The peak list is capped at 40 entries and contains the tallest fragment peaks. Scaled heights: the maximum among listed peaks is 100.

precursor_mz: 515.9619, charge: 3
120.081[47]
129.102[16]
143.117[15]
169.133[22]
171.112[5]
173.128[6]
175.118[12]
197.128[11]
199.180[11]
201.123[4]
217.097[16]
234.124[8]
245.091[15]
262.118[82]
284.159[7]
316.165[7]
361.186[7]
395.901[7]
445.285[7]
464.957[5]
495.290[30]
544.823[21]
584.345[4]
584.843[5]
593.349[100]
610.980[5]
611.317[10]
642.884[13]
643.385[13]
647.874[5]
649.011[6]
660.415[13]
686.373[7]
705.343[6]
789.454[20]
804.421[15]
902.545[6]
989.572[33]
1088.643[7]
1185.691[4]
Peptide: FNVPVSLESKKAAR
Conf.: 99%
Mods: none
Precursor error: -2.3 ppm
Intensity explained: 79%
Backbone bonds with an ion: 9 of 13
Protein match: SAP domain-containing ribonucleoprotein (SARNP, P82979)
Precursor neutral mass: 1544.864 Da
Stretches of unproven order: F1-N2, S9-K10, K11-A13
Annotation:
120.081[47] immonium F
129.102[16] ?
143.117[15] ?
169.133[22] int VP-CO
171.112[5] ?
173.128[6] int SL-CO
175.118[12] y1
197.128[11] int VP
199.180[11] ?
201.123[4] int SL
217.097[16] ?
234.124[8] a2
245.091[15] b2-NH3
262.118[82] b2
284.159[7] int PVS
316.165[7] ?
361.186[7] b3
395.901[7] y11 3+
445.285[7] y4
464.957[5] ?
495.290[30] y9 2+
544.823[21] y10 2+
584.345[4] y11-H2O 2+
584.843[5] y11-H2O 2+ iso1
593.349[100] y11 2+
610.980[5] ?
611.317[10] ?
642.884[13] y12 2+
643.385[13] y6-NH3
647.874[5] ?
649.011[6] ?
660.415[13] y6
686.373[7] ?
705.343[6] ?
789.454[20] y7
804.421[15] ?
902.545[6] y8
989.572[33] y9
1088.643[7] y10
1185.691[4] y11

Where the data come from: The sample was sourced from Homo sapiens. Proteins were digested with trypsin. Which fragmentation method? HCD.